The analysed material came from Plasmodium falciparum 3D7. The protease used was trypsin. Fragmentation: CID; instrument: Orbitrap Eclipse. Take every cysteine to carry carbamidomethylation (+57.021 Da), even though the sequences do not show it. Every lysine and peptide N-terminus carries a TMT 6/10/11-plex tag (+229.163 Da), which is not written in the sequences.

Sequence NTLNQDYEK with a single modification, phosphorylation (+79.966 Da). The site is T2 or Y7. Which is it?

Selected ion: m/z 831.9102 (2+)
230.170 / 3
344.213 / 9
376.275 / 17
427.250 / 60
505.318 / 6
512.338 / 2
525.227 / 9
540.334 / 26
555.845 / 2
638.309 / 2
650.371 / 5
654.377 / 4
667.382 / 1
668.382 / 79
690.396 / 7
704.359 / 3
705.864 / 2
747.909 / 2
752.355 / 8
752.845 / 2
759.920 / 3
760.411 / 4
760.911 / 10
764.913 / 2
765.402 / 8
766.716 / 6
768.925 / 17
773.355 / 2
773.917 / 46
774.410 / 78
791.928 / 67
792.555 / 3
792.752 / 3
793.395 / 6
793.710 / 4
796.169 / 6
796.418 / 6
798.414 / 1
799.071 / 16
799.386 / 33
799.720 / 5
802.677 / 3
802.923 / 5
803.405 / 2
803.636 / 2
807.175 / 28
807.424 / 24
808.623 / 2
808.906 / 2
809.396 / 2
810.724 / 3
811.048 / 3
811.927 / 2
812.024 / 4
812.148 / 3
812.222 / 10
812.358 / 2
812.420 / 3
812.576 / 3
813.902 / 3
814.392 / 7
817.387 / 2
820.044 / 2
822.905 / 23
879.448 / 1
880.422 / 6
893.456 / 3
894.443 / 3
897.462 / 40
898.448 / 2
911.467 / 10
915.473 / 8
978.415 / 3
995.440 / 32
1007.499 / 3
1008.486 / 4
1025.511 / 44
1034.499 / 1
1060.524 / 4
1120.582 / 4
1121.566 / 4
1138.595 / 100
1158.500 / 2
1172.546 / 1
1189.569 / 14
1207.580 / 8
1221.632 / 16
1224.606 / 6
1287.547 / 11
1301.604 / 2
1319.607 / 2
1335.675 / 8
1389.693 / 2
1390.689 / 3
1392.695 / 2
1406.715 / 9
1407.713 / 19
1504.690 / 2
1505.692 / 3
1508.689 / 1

It sits on T2: NT[Phospho]LNQDYEK. With the modification on T2 there is a fit to y3 at 668.382, y6 at 1025.511 and y7 at 1138.595; with it on Y7 there is not.

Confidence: almost certain, 99%
Annotated peaks: y7 (1138.595), y3 (668.382), b2-H3PO4 (427.250), y6 (1025.511), b6-H3PO4 (897.462), b6 (995.440), b3-H3PO4 (540.334), precursor-H2O(2+) (822.905), y1 (376.275), y8-H3PO4 (1221.632), b8-H3PO4 (1189.569), b8 (1287.547), y5 (911.467), b2 (525.227), b1 (344.213), y4-H2O (765.402), b4 (752.355), y2 (505.318), y3-H2O (650.371), b4-H3PO4 (654.377), b7-H3PO4 (1060.524), y7-H2O (1120.582), y7-NH3 (1121.566), y6-NH3 (1008.486), tag ion (230.170), y6-H2O (1007.499), y5-NH3 (894.443), y5-H2O (893.456), b6-NH3 (978.415), b7 (1158.500), y8-H2O (1301.604), b3 (638.309), y8 (1319.607)